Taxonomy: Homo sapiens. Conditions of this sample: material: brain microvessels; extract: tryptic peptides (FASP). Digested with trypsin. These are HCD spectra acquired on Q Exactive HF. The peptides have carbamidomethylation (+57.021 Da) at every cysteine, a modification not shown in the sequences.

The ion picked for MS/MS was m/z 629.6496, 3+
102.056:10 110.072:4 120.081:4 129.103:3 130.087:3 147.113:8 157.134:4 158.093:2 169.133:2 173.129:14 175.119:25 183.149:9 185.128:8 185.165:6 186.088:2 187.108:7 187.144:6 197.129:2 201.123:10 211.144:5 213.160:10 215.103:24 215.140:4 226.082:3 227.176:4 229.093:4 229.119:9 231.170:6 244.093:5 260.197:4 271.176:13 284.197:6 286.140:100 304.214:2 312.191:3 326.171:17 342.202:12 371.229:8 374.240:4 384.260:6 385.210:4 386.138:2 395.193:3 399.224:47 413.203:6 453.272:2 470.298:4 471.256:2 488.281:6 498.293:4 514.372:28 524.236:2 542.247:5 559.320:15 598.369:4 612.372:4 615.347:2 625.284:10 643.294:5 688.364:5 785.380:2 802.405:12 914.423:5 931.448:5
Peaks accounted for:
mz,ion
147.113,y1 +K
260.197,y2 +I
374.240,y3 +N
488.281,y4 +N
559.320,y5 +A
688.364,y6 +E
802.405,y7 +N
931.448,y8 +E
201.123,b2 +LS
129.103,y1-H2O
130.087,y1-NH3
471.256,y4-NH3
785.380,y7-NH3
914.423,y8-NH3
173.129,a2
102.056,imm E
Sequence: LSPLDSETLENEANNIK
Match confidence: 98%
Calculated mass: 1885.9269 Da | Precursor error: +0.0 ppm | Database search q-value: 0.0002 | From protein: Laminin subunit gamma-1 (LAMC1, P11047) | Precursor neutral mass: 1885.927 Da | Specificity: one end was not made by the enzyme | Order not shown by the fragments: L1-S2, P3-L9